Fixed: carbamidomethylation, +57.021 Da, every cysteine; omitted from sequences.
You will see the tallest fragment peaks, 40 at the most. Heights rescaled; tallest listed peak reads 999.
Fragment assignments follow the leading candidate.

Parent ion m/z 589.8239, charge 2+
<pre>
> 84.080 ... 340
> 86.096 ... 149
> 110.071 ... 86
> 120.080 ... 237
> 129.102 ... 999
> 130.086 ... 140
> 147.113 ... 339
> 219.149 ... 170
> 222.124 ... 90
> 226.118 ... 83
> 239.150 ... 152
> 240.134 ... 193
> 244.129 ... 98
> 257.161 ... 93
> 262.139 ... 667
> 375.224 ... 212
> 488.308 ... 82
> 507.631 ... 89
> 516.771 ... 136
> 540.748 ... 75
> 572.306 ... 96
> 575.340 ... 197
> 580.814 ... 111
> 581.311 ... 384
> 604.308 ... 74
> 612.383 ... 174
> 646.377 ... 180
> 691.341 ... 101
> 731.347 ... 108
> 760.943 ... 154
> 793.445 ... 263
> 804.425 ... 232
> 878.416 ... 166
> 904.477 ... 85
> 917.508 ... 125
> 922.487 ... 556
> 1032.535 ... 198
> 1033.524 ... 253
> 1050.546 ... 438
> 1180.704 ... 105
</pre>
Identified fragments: y(1)+ +K 147.113 | y(2)+ +D 262.139 | y(3)+ +I 375.224 | y(4)+ +L 488.308 | y(5)+ +S 575.340 | y(6)+ +A 646.377 | y(7)+ +F 793.445 | y(8)+ +E 922.487 | y(9)+ +Q 1050.546 | b(2)+ +KQ 257.161 | b(5)+ +EFA 604.308 | b(6)+ +S 691.341 | b(7)+ +L 804.425 | b(8)+ +I 917.508 | b(9)+ +D 1032.535 | b(9)++ 516.771 | y(1)-H2O+ 129.102 | y(1)-NH3+ 130.086 | y(2)-H2O+ 244.129 | y(8)-H2O+ 904.477 | y(9)-NH3+ 1033.524 | b(2)-H2O+ 239.150 | b(2)-NH3+ 240.134 | precursor-H2O++ 580.814 | precursor-NH3++ 581.311 | imm. K-NH3 84.080 | imm. L/I 86.096 | imm. F 120.080
Interpretation: KQEFASLIDK (0.99)
Molecular formula: C53H87N13O17
Monoisotopic mass: 1177.6343 Da
Matched intensity: 83%
Measured neutral mass: 1177.633 Da

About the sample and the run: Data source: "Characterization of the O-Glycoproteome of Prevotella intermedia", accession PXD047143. Sample species: Prevotella intermedia ATCC 25611 = DSM 20706. Experimental condition: strain: ATCC 25611. Enzyme: trypsin. MS/MS acquired on Orbitrap Fusion Lumos.